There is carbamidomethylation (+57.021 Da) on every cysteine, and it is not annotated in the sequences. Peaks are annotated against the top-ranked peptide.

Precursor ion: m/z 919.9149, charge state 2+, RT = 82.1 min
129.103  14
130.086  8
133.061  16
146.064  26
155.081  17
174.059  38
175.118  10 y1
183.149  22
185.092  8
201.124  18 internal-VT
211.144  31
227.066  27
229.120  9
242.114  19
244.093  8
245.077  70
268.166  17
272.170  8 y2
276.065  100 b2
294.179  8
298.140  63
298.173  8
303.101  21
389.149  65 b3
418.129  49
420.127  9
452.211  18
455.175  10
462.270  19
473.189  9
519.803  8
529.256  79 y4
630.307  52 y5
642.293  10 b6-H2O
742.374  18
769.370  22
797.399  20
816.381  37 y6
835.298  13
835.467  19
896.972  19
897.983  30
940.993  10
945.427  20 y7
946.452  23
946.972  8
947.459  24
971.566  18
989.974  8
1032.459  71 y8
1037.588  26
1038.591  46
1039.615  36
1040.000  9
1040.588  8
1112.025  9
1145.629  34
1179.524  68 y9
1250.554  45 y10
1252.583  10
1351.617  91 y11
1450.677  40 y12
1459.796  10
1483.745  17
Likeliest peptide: DCIVTAFSEWTPCPR
ID confidence: 98%
Mods: only the fixed ones
Monoisotopic mass: 1837.8127 Da
Precursor error: +1.4 ppm
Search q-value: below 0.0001
Measured neutral mass: 1837.815 Da
Residues the ladder does not order: D1-C2, P12-C13

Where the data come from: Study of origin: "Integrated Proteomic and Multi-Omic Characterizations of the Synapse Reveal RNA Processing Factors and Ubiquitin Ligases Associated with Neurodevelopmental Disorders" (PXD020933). Organisms in this study: Homo sapiens and Mus musculus. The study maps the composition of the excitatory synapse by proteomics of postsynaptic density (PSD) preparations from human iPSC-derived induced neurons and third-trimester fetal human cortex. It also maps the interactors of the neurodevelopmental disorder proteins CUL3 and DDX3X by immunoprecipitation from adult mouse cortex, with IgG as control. Digestion enzyme: trypsin. Fragment spectra were generated by HCD and measured on Q Exactive.